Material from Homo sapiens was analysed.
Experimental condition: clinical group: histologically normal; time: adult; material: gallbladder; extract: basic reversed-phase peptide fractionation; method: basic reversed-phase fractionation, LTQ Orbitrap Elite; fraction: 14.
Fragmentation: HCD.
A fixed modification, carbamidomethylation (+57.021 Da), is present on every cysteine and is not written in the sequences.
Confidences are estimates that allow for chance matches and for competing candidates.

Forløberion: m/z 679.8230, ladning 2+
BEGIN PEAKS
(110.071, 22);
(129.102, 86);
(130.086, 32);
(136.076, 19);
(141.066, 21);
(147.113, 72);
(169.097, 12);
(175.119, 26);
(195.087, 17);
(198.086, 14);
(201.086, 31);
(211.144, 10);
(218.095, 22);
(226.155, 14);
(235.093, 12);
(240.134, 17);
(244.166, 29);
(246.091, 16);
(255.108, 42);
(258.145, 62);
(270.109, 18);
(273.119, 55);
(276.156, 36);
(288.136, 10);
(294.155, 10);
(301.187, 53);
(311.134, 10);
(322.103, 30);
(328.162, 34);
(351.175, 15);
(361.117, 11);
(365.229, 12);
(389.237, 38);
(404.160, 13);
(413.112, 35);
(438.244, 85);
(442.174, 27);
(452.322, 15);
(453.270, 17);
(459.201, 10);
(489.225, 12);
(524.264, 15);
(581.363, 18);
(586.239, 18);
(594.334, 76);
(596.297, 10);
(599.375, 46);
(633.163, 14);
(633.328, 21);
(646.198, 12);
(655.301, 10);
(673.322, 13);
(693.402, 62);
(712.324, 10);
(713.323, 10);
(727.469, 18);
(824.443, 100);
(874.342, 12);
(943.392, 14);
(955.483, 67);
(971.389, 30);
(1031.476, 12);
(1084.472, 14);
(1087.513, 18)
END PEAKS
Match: GTNMMMVGVHGPK
Chance of being right: 99%
Other possibilities: none found
Modified residues: none | Molecular formula: C56H95N17O16S3 | Calculated mass: 1357.6305 Da | Intensity explained: 53% | Cleavages seen: 9 of 12 | Source protein: Filamin-C (FLNC, Q14315) | Protein positions: 2664-2676
Matched peaks: 147.113: y1, 244.166: y2, 301.187: y3, 438.244: y4, 594.334: y6, 693.402: y7, 824.443: y8, 955.483: y9, 273.119: b3, 404.160: b4, 129.102: y1-H2O, 130.086: y1-NH3, 226.155: y2-H2O, 141.066: b2-H2O, 255.108: b3-H2O, 195.087: internal HG, 218.095: internal NM-CO, 246.091: internal NM, 288.136: internal MVG, 294.155: internal GVH, 351.175: internal GVHG, 110.071: H immonium